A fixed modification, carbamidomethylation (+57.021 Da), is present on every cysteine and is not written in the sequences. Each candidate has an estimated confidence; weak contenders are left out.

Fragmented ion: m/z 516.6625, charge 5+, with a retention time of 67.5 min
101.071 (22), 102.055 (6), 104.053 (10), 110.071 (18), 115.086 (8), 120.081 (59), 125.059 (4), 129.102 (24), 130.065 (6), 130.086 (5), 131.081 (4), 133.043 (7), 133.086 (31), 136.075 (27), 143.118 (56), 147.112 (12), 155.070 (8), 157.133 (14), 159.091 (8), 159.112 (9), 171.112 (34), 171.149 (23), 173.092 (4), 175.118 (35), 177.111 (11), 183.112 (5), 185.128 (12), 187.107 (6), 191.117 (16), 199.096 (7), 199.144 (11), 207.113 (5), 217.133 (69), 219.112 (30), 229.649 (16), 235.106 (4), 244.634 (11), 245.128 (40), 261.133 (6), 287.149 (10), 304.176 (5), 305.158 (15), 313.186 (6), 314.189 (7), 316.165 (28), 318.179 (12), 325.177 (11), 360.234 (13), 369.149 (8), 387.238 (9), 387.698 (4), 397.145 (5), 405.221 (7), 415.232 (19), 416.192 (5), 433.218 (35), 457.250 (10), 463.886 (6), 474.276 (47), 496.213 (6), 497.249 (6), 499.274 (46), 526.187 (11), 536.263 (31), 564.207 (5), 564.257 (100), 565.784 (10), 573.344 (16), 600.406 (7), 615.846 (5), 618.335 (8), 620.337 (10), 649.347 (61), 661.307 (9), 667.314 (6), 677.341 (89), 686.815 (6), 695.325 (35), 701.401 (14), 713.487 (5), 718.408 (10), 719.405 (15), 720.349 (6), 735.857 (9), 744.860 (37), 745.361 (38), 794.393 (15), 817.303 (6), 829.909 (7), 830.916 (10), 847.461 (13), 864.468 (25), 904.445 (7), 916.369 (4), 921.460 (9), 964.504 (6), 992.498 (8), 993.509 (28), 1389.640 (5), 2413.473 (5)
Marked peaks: immonium Q at 101.071 | immonium E at 102.055 | immonium M at 104.053 | immonium H at 110.071 | immonium F at 120.081 | immonium Y at 136.075 | int. AV-CO at 143.118 | int. AV at 171.112 | int. VV-CO at 171.149 | y1 at 175.118 | int. FA-CO at 191.117 | int. VV at 199.144 | int. PF-CO at 217.133 | int. FA at 219.112 | int. PF at 245.128 | b2-NH3 at 287.149 | b2 at 304.176 | int. PFA at 316.165 | int. FAV at 318.179 | y3 at 360.234 | b6++ at 387.698 | int. GSDH at 397.145 | a3 at 405.221 | int. PFAV at 415.232 | b3-NH3 at 416.192 | b3 at 433.218 | y4-NH3 at 457.250 | y12+++ at 463.886 | y4 at 474.276 | a4 at 536.263 | b4 at 564.257 | y9++ at 565.784 | y5 at 573.344 | a5 at 649.347 | b5 at 677.341 | y12-NH3++ at 686.815 | y12++ at 695.325 | y6 at 701.401 | y13-H2O++ at 735.857 | y13++ at 744.860 | y13++ iso1 at 745.361 | y14++ at 794.393 | y15++ at 829.909 | y7 at 864.468 | b7 at 921.460 | a8 at 964.504 | b8 at 992.498 | y8 at 993.509 | y12 at 1389.640
Best hit: FREMIPFAVVGSDHEYQVNGKR
Probability: 0.99
Modified residues: none
Calculated mass: 2578.2751 Da
Mass error: +0.4 ppm
Share of listed intensity explained: 72%
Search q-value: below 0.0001
From protein: Septin-9 (SEPTIN9, Q9UHD8)
Species: Homo sapiens
Order taken from the database: F1-R2, G11-D13, G20-K21

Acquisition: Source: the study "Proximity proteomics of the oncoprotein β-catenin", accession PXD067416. The origin of the sample is Homo sapiens. Sample conditions: strain: HEK293T; material: cells, streptavidin pull-down of biotinylated proteins; treatment: biotin; dose: 500 µM biotin; time: 3 h biotin labelling; medium: DMEM with 10% fetal bovine serum. Digestion of the proteins employed trypsin. Spectra from LTQ Orbitrap Velos, fragmentation method HCD.